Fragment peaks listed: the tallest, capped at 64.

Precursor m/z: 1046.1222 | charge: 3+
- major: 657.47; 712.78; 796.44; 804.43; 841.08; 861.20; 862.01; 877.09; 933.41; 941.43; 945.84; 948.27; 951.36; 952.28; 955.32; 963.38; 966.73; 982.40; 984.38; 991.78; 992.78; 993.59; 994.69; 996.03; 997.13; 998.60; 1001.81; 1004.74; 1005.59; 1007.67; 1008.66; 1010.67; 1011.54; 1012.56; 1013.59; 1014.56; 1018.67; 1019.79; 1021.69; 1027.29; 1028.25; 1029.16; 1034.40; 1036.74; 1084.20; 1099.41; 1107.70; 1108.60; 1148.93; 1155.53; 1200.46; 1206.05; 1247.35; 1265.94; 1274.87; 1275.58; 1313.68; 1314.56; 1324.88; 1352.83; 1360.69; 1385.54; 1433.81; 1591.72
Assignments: 804.43 y6; 941.43 y7; 1155.53 y9; 1313.68 y11; 657.47 y11++; 933.41 y15++; 1084.20 y18++; 1148.93 y19++; 1206.05 y20++; 1274.87 y21++; 1324.88 y22++; 1360.69 y23++; 951.36 y24+++; 1099.41 b10; 1200.46 b11; 1385.54 b13; 991.78 b18++; 1247.35 b22++; 1314.56 y11 iso1
Peptide candidates:
#1 DGLMATHDEETANYFQGTDVHC(cam)VLC(cam)PR (0.99)
Mods: carbamidomethylation on C22 and carbamidomethylation on C25
Molecular formula: C131H198N38O46S3
Calculated mass: 3135.3485 Da
Intensity explained: 25%
Cleavages seen: 16 of 26
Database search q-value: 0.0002
Residues the ladder does not order: D1-L3, Y14-Q16, G17-T18, D19-V20, V23-R27

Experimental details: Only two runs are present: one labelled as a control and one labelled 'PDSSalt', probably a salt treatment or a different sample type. Digestion was done with trypsin. The fragments were produced by CID. Low-resolution MS/MS; allow 0.5 m/z on fragment masses.